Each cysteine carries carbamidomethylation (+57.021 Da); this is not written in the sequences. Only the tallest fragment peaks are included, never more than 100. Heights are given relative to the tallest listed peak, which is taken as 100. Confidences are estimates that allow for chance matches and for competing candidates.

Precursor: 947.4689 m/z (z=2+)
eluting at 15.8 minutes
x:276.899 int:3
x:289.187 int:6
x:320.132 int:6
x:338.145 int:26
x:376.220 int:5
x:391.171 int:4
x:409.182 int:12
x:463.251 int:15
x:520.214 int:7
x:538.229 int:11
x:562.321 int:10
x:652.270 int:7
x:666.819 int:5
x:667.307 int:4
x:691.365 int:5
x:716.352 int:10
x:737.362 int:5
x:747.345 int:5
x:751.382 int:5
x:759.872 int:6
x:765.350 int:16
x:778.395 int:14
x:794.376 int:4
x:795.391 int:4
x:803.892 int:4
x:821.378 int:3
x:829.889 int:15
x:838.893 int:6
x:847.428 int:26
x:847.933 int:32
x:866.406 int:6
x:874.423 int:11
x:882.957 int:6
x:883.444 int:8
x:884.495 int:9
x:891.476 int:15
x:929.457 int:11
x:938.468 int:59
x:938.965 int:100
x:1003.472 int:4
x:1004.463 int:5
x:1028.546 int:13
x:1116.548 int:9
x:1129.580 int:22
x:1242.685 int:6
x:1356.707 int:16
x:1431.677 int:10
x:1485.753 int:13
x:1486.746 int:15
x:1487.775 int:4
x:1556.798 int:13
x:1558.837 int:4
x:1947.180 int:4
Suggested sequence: EAHAENLTHLSEVSSAAK (very strong)
Elemental formula: C79H128N24O30
Monoisotopic mass: 1892.9228 Da
Mass error: +0.2 ppm
Matched intensity: 90%
Precursor neutral mass: 1892.923 Da
Residues whose order the peaks leave open: none
Interpreted peaks:
| m/z | ion |
|---|---|
| 289.187 | y3 |
| 320.132 | b3-H2O |
| 338.145 | b3 |
| 376.220 | y4 |
| 391.171 | b4-H2O |
| 409.182 | b4 |
| 463.251 | y5 |
| 520.214 | b5-H2O |
| 538.229 | b5 |
| 562.321 | y6 |
| 652.270 | b6 |
| 666.819 | b12 2+ |
| 691.365 | y7 |
| 716.352 | b13 2+ |
| 737.362 | a7 |
| 747.345 | b7-H2O |
| 759.872 | b14 2+ |
| 765.350 | b7 |
| 778.395 | y8 |
| 794.376 | b15-H2O 2+ |
| 829.889 | b16-H2O 2+ |
| 838.893 | b16 2+ |
| 847.428 | y16 2+ |
| 847.933 | y16 2+ isotope |
| 866.406 | b8 |
| 874.423 | b17 2+ |
| 882.957 | y17 2+ |
| 891.476 | y9 |
| 938.468 | p-H2O 2+ |
| 938.965 | p-NH3 2+ |
| 1003.472 | b9 |
| 1028.546 | y10 |
| 1116.548 | b10 |
| 1129.580 | y11 |
| 1242.685 | y12 |
| 1356.707 | y13 |
| 1431.677 | b13 |
| 1485.753 | y14 |
| 1486.746 | y14 isotope |
| 1556.798 | y15 |

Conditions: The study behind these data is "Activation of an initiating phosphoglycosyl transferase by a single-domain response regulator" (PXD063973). This one is from Myxococcus xanthus DK 1622. Sample details: strain: DK1622 background; material: cells. Digestion enzyme: trypsin. Which instrument and fragmentation? Orbitrap Exploris 480 and HCD.